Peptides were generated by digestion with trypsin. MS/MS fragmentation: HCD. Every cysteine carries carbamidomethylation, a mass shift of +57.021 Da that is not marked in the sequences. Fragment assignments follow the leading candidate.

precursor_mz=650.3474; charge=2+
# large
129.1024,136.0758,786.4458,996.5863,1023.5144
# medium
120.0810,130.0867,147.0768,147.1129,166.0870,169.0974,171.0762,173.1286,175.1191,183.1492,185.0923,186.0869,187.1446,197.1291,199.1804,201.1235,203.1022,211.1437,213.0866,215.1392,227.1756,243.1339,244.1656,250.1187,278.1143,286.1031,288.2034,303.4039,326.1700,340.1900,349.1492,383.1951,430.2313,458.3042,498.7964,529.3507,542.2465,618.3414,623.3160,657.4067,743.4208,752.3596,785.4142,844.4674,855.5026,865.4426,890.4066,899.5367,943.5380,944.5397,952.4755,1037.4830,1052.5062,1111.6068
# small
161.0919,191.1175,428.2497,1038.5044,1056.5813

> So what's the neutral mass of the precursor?
1298.680 Da; that is (m/z − 1.00728) times 2.

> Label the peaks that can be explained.
  175.1191 y1 +R
  288.2034 y2 +L
  458.3042 y4 +AV
  529.3507 y5 +A
  657.4067 y6 +Q
  786.4458 y7 +E
  899.5367 y8 +L
  996.5863 y9 +P
  498.7964 y9 2+
  1111.6068 y10 +D
  171.0762 b2-H2O
  286.1031 b3-H2O
  161.0919 a2
  326.1700 int(DPL)
  340.1900 int(PLE)

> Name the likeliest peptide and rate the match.
1. STDPLEQAAVLR	99%